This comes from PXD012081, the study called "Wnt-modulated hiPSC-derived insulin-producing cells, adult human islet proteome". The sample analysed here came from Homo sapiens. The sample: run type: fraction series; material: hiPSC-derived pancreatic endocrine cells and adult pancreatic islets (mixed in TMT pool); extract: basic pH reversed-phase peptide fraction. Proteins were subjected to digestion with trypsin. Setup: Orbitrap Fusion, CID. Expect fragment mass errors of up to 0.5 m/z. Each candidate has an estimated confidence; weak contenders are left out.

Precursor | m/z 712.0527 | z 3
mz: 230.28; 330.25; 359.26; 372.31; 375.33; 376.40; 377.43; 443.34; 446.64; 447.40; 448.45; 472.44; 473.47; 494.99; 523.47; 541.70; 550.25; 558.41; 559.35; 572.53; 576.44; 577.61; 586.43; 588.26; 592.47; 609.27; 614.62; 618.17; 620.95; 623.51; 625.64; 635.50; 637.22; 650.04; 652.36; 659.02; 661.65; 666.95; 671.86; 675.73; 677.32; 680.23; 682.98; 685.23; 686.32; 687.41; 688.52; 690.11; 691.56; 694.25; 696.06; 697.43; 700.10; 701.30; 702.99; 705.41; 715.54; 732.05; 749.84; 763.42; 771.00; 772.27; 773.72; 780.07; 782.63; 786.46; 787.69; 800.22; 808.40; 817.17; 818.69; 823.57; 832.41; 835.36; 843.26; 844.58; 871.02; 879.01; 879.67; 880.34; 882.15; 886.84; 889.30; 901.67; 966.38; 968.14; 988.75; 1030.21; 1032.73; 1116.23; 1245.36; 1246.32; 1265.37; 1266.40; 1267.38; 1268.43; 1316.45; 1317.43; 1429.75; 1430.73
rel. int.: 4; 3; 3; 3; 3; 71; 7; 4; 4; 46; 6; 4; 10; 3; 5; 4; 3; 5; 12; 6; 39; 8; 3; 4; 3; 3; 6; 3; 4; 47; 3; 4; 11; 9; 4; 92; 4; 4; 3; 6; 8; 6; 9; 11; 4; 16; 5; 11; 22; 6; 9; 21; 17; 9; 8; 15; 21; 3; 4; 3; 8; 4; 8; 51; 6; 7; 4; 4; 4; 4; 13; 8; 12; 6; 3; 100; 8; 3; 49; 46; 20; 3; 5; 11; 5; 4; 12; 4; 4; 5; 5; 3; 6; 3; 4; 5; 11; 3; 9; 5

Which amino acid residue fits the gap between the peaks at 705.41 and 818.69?
The two peaks differ by 113.28; this matches leucine or isoleucine (L/I), residue mass 113.08.

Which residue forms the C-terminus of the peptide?
Lysine, K.

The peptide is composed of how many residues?
Its length is 15 residues.

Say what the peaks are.
376.40: y1 +K(tmt)
447.40: y2 +A
576.44: y3 +E
705.41: y4 +E
818.69: y5 +L
901.67: b6
988.75: b7 +S
494.99: b7++
623.51: b9++ +QE
659.02: b10++ +A
1429.75: b11 +L
715.54: b11++
780.07: b12++ +E
879.67: b14++ +EA
558.41: y3-H2O
687.41: y4-H2O
650.04: b10-H2O++
871.02: b14-H2O++
844.58: b5 or b13++
377.43: y1 isotope
448.45: y2 isotope
577.61: y3 isotope
1430.73: b11 isotope

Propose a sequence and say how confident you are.
(tmt)-SLEVWGSQEALEEAK(tmt)
Chance of being right: 99%

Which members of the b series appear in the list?
b6, b7, b9, b10, b11, b12 and b14.

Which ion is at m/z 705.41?
Identity of m/z 705.41: y4 - the last 4 residues (EEAK), charge 1+.

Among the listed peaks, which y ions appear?
y1, y2, y3, y4 and y5.

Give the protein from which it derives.
DNA repair protein complementing XP-A cells (XPA, P23025), residues 190 to 204.